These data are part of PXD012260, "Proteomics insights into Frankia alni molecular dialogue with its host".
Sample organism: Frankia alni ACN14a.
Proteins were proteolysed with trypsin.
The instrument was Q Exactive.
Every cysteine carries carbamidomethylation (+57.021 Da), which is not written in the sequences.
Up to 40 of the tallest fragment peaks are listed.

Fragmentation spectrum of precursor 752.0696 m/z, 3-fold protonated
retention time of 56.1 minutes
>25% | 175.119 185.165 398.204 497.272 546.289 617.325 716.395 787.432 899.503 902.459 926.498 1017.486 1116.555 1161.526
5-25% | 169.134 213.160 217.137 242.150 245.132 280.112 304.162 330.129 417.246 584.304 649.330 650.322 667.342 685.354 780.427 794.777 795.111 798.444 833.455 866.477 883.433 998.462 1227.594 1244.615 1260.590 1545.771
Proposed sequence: LVPTAQVSTLQVDDAVAELER
Chance of being right: 99%
Next best: n/a
Modified residues: none | Elemental formula: C97H164N26O35 | Monoisotopic mass: 2253.1852 Da | Explained intensity: 65% | Bond coverage: 13 of 20 | Protein: Amidohydrolase-related domain-containing protein (FRAAL4879, Q0RG69) | Position in protein: 140-160 | Stretches of unproven order: L1-V2, P3-V7, S8-L10
Peak assignments:
175.119,y1
185.165,a2
213.160,b2
242.150,internal LQ
304.162,y2
330.129,internal VDD
398.204,internal PTAQ
417.246,y3
497.272,internal PTAQV
546.289,y4
584.304,internal PTAQVS
617.325,y5
716.395,y6
787.432,y7
902.459,y8
1017.486,y9
1116.555,y10
1227.594,y11-NH3
1244.615,y11
1545.771,y14
Likely co-fragmented peptide: LMVYDALEMTYR, 2+, precursor 752.86. Ions: b2 245.132, y7 883.433, y8 998.462, y9 1161.526, y10 1260.590